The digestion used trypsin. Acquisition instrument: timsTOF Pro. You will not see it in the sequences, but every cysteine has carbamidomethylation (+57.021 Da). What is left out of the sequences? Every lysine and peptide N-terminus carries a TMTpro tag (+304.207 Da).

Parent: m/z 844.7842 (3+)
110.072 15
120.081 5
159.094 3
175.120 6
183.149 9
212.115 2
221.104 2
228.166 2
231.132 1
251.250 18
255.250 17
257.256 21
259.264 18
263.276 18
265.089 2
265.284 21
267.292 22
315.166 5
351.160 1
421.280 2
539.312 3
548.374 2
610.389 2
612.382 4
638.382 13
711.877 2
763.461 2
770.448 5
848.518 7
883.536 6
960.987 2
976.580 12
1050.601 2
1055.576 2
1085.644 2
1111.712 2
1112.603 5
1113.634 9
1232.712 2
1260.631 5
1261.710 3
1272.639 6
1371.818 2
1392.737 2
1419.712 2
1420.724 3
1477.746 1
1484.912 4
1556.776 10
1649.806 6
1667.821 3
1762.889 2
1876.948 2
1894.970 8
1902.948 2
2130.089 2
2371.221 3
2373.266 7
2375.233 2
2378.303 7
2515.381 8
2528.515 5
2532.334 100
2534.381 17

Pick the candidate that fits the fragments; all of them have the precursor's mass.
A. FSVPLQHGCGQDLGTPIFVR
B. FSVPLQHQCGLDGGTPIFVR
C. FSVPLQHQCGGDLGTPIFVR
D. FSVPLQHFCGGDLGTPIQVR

Candidate D, FSVPLQHFCGGDLGTPIQVR. The number of matched b and y ions is 9 for A, 9 for B, 9 for C and 20 for D.

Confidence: almost certain, 99%
Peak identities:
p: 2532.334
Imm-H: 110.072
b3: 638.382
b6: 976.580
y14: 1556.776
b7: 1113.634
y17: 1894.970
b5: 848.518
y1: 175.120
y12: 1272.639
b12: 1649.806
y8: 883.536
y11: 1112.603
y7: 770.448
Imm-F: 120.081
y5: 612.382
b9: 1420.724
b2: 539.312
y15-NH3: 1667.821
a3: 610.389
y13: 1419.712
y17-H2O: 1876.948
a9: 1392.737
b15-H2O: 1902.948
b13: 1762.889
y10: 1055.576
b15++: 960.987
a7: 1085.644
b10: 1477.746